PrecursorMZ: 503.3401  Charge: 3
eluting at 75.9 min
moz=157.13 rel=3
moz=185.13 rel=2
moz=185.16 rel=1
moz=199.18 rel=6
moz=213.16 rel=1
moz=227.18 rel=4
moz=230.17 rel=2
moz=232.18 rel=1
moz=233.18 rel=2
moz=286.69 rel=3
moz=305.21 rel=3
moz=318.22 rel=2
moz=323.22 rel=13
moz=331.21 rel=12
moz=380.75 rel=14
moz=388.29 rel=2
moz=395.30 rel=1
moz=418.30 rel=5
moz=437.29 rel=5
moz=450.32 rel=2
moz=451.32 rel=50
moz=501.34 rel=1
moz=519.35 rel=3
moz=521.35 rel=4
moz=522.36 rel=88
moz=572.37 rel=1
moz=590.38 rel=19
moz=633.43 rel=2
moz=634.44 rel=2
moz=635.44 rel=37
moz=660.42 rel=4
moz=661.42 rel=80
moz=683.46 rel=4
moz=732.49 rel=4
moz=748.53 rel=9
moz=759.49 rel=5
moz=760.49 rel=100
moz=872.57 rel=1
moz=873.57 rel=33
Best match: [+304.2071]-LTAAVLLAK[+304.2071]
Confidence: 0.99
Elemental formula: C58[13C]14H128N12[15N]4O17
Theoretical neutral mass: 1506.9994 Da
Precursor mass error: -0.6 ppm
Share of listed intensity explained: 85%
Bond coverage: 8 of 8
Protein match: Glucose 1,6-bisphosphate synthase (Pgm2l1, Q8CAA7)
Residues: 133-141
Neutral mass: 1506.998 Da
Order taken from the database: none
Marked peaks: 451.32 [y1], 522.36 [y2], 635.44 [y3], 318.22 [y3²⁺], 748.53 [y4], 418.30 [b1], 519.35 [b2], 590.38 [b3], 661.42 [b4], 760.49 [b5], 873.57 [b6], 501.34 [b2-H2O], 572.37 [b3-H2O], 633.43 [a4], 732.49 [a5], 157.13 [int. LA-CO], 185.13 [int. LA], 185.16 [int. VL-CO], 199.18 [int. LL-CO], 213.16 [int. VL], 227.18 [int. LL], 305.21 [tag ion]

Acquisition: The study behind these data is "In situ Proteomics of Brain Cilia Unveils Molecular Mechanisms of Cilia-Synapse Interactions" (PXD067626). Sample source (organism): Mus musculus. Conditions of this sample: extract: streptavidin-enriched biotinylated proteins; fraction: fraction 11. Protease used: trypsin. Fragment ions were generated by HCD.